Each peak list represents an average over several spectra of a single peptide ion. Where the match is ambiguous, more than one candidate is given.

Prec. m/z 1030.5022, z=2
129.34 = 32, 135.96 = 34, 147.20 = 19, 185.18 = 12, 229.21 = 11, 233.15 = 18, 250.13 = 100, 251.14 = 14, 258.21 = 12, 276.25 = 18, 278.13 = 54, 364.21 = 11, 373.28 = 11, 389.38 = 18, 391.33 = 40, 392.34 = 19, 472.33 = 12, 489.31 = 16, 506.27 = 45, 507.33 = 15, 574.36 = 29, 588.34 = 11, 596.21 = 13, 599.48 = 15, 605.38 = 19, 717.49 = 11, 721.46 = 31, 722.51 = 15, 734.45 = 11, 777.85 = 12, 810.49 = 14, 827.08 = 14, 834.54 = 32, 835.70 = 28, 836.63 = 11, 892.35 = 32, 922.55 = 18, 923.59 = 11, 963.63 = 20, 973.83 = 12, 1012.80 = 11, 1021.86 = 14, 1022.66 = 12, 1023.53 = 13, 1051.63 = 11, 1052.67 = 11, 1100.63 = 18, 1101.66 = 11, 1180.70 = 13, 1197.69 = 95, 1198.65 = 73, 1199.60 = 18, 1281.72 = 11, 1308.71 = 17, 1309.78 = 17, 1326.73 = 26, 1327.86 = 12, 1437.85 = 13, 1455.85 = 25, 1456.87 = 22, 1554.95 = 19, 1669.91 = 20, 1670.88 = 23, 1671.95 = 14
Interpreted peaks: y1 +K 147.20, y2 +E 276.25, y3 +I 389.38, y5 +GQ 574.36, y6 +F 721.46, y7 +L 834.54, y8 +E 963.63, y9 +H 1100.63, y10 +P 1197.69, y10(2+) 599.48, y11 +E 1326.73, y12 +E 1455.85, y13 +V 1554.95, y14 +D 1669.91, y15(2+) +L 892.35, y16(2+) +Y 973.83, b2 +NY 278.13, b3 +L 391.33, b4 +D 506.27, b5 +V 605.38, b6 +E 734.45, y2-H2O 258.21, y10-NH3 1180.70, y11-H2O 1308.71, y11-NH3 1309.78, y12-H2O 1437.85, b3-H2O 373.28, b4-NH3 489.31, b5-NH3 588.34, b6-NH3 717.49, a2 250.13, p-H2O(2+) 1021.86, imm Y 135.96, b4 13C 507.33, y6 13C 722.51, y9 13C 1101.66, y10 13C 1198.65, y11 13C 1327.86, y12 13C 1456.87, y14 13C 1670.88
Leading candidate: NYLDVEEPHELFGQIEK
Probability: 99%
Modifications: none; Residues whose order the peaks leave open: G13-Q14

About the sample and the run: Material from Zea mays was analysed. Frag. method: HCD. MS2 resolution: low (0.5 m/z tolerance).